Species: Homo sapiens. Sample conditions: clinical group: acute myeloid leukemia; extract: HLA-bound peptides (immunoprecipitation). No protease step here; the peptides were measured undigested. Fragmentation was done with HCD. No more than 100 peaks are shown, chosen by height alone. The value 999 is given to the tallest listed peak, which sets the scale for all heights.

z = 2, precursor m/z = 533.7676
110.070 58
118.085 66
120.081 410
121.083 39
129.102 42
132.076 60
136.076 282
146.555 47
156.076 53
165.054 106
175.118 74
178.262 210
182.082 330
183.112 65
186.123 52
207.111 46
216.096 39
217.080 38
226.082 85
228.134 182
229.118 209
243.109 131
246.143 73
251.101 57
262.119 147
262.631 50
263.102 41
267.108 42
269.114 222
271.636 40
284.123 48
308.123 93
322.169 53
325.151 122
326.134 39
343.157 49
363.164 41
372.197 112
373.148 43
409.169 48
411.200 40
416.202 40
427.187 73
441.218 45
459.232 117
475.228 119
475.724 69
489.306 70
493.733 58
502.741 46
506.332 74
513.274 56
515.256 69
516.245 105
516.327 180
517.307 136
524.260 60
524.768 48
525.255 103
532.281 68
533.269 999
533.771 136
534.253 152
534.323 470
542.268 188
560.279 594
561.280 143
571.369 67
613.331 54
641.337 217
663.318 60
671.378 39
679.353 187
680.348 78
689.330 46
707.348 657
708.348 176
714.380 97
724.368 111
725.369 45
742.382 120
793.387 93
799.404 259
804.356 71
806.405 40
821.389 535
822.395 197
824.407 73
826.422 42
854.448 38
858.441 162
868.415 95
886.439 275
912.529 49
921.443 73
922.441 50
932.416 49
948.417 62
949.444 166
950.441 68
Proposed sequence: RTNSTFNQV - 99%
Cleavages seen: 6 of 8; Protein's organism: Homo sapiens
Peak annotations:
* 118.09 = y(1)
* 120.08 = imm(F)
* 121.08 = imm(F) 13C
* 228.13 = y(2)-H2O
* 229.12 = y(2)-NH3
* 246.14 = y(2)
* 271.64 = b(5)-H2O²⁺
* 343.16 = y(3)-NH3
* 363.16 = internal-TFN
* 372.20 = b(3)
* 411.20 = b(7)²⁺
* 441.22 = b(4)-H2O
* 459.23 = b(4)
* 475.23 = b(8)²⁺
* 525.26 = parent-NH3²⁺
* 532.28 = a(5)
* 533.77 = parent²⁺
* 542.27 = b(5)-H2O
* 560.28 = b(5)
* 561.28 = b(5) 13C
* 679.35 = a(6)
* 689.33 = b(6)-H2O
* 707.35 = b(6)
* 708.35 = b(6) 13C
* 804.36 = b(7)-NH3
* 821.39 = b(7)
* 822.40 = b(7) 13C
* 932.42 = b(8)-NH3
* 949.44 = b(8)
* 950.44 = b(8) 13C
Likely interfering peptide: NERLQTGSY (2+, m/z 534.26): y(1) 182.08, y(2) 269.11, y(3) 326.13, b(4) 513.27, b(5) 641.34, b(6) 742.38, b(7) 799.40, b(8) 886.44